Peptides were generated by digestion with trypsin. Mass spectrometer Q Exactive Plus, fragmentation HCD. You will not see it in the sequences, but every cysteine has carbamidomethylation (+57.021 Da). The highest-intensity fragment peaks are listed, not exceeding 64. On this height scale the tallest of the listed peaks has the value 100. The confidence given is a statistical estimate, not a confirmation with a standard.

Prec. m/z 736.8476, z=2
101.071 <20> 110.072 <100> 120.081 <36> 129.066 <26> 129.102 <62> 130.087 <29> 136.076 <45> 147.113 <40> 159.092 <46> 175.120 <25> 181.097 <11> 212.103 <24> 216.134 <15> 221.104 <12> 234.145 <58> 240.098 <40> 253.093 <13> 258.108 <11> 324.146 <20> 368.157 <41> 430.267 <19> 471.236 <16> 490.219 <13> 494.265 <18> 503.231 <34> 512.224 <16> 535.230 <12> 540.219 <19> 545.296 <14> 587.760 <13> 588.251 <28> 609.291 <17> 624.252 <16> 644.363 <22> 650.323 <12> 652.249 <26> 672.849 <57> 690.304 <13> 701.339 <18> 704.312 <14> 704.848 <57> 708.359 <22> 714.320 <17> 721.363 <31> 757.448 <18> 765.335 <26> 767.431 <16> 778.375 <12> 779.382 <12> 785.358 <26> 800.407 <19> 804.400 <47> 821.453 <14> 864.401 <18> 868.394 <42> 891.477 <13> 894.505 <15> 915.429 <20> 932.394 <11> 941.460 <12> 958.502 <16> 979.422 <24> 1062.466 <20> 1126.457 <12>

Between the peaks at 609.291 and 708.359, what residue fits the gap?
The gap is 99.068, which matches valine (V), residue mass 99.068.

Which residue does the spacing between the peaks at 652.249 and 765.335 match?
A gap of 113.086 fits leucine or isoleucine (L/I), residue mass 113.084.

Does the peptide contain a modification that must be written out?
Yes, this peptide has cyclisation to pyroglutamate on the N-terminus, oxidation on M4 and oxidation on M9.

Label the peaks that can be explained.
147.11 = y1 | 234.15 = y2 | 494.27 = y4 | 609.29 = y5 | 708.36 = y6 | 958.50 = y8 | 240.10 = b2 | 368.16 = b3 | 652.25 = b5 | 765.34 = b6 | 864.40 = b7 | 979.42 = b8 | 490.22 = b8^2 | 1126.46 = b9 | 129.10 = y1-H2O | 130.09 = y1-NH3 | 216.13 = y2-H2O | 430.27 = y4-CH4SO | 545.30 = y5-CH4SO | 644.36 = y6-CH4SO | 757.45 = y7-CH4SO | 894.51 = y8-CH4SO | 471.24 = y8-NH3^2 | 588.25 = b5-CH4SO | 701.34 = b6-CH4SO | 800.41 = b7-CH4SO | 915.43 = b8-CH4SO | 1062.47 = b9-CH4SO | 212.10 = a2 | 624.25 = a5 | 704.85 = prec-CH4SO^2 | 101.07 = immonium Q | 110.07 = immonium H

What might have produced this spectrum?
[-17.0265]-QQQM[+15.9949]HIVDM[+15.9949]LSK (0.99)
Probable co-eluting peptide: TDWHM[+15.9949]AFTGM[+15.9949]SR (2+, m/z 736.31): 175.12 = y1 | 540.22 = b4 | 714.32 = y6 | 785.36 = y7 | 932.39 = y8